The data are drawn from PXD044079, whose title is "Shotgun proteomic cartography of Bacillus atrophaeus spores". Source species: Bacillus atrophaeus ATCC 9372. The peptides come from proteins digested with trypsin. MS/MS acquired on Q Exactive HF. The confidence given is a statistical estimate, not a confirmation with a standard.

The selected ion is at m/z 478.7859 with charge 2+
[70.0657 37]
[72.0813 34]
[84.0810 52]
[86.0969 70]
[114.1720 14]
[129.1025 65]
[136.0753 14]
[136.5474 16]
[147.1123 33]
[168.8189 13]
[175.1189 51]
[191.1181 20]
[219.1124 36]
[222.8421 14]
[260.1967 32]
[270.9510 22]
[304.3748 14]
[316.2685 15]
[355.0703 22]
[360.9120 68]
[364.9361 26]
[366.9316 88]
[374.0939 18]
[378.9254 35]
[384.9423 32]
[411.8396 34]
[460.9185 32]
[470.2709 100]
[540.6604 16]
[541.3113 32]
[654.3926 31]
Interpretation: RAELALQR [98%]
Elemental formula: C40H73N15O12
Error: +1.0 ppm
Explained intensity: 26%
Backbone bonds with an ion: 4 of 7
Source protein: ATP synthase epsilon chain (atpC, A0ABM5M298)
Protein positions: 115-122
Taxon: Bacillus atrophaeus
Explained peaks: 86.10: imm L/I, 175.12: y1, 470.27: b4, 541.31: b5, 654.39: b6